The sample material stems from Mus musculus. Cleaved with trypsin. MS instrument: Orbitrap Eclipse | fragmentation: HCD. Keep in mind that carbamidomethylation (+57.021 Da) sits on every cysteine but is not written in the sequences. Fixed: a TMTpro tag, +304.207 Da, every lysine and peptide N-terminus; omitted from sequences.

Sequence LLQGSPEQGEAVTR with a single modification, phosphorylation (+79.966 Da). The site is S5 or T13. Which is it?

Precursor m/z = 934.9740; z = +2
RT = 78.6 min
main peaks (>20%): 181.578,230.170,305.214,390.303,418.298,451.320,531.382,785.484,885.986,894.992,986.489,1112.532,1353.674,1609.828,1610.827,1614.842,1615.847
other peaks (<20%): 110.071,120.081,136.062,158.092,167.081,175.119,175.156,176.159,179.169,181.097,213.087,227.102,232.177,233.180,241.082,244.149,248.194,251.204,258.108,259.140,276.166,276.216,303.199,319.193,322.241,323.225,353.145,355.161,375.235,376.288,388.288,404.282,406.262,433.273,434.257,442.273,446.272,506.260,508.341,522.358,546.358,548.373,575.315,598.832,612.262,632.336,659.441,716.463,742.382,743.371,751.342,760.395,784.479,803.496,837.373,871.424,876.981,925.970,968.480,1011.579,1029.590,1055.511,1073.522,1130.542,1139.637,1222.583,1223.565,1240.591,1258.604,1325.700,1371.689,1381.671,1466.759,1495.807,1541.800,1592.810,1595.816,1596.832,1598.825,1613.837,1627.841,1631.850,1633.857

The answer is S5, corresponding to LLQGS(ph)PEQGEAVTR. The observation of y4 at 446.272, y7 at 760.395 and y9 at 986.489 is consistent with S5 and inconsistent with T13.

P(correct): 99%
Labelled peaks:
  175.119 y1
  276.166 y2
  375.235 y3
  446.272 y4
  575.315 y5
  632.336 y6
  760.395 y7
  986.489 y9
  418.298 b1
  531.382 b2
  659.441 b3
  716.463 b4
  158.092 y1-17
  259.140 y2-17
  742.382 y7-18
  743.371 y7-17
  871.424 y8-18
  968.480 y9-18
  1055.511 y10-98
  1112.532 y11-98
  1240.591 y12-98
  1353.674 y13-98
  785.484 b5-98
  1011.579 b7-98
  1139.637 b8-98
  1325.700 b10-98
  1495.807 b12-98
  390.303 a1
  885.986 prec-98^2
  925.970 prec-18^2
  227.102 int. PE
  258.108 int. EQ
  355.161 int. PEQ
  612.262 int. PEQGEA
  305.214 intact tag